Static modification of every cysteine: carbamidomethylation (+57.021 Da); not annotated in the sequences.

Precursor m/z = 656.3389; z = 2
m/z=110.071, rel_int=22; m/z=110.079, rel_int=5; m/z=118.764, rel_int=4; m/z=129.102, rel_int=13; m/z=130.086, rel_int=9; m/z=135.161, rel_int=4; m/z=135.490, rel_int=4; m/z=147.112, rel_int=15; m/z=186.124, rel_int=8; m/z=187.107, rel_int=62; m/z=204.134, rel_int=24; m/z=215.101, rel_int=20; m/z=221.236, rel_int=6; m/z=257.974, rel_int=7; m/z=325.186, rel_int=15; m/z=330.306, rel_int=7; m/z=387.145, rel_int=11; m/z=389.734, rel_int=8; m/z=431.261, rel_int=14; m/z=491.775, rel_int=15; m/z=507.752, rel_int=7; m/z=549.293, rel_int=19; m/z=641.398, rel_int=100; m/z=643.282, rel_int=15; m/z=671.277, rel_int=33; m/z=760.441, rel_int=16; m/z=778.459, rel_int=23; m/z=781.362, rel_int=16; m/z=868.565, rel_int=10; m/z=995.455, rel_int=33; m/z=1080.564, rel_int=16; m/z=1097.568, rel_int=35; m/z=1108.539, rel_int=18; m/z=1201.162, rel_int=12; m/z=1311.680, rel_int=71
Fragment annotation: 147.112 = y1 +K, 204.134 = y2 +G, 431.261 = y4 +NI, 641.398 = y6 +PI, 778.459 = y7 +H, 389.734 = y7++, 491.775 = y9++ +GF, 1097.568 = y10 +D, 549.293 = y10++, 215.101 = b2 +DV, 387.145 = b4 +DG, 671.277 = b6 +FH, 995.455 = b9 +PIN, 1108.539 = b10 +I, 129.102 = y1-H2O, 130.086 = y1-NH3, 186.124 = y2-H2O, 187.107 = a2, 643.282 = a6, 325.186 = int(PIN), 110.071 = imm H
Possible identities:
1. DVDGFHPINIGK (prob. 0.99)
PTMs: none
Monoisotopic mass: 1310.6619 Da
Intensity explained: 73%
Bond coverage: 9 of 11
Protein match: Bifunctional protein FolD (folD, Q99V34)
Taxon: Staphylococcus aureus
Order not fixed by the main ion series: D1-V2, P7-I8

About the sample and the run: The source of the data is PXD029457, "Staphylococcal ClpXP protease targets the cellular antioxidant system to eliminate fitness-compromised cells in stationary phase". Sampled organism(s): Staphylococcus aureus. Proteolysis: trypsin. The instrument in this experiment was Orbitrap Fusion Lumos.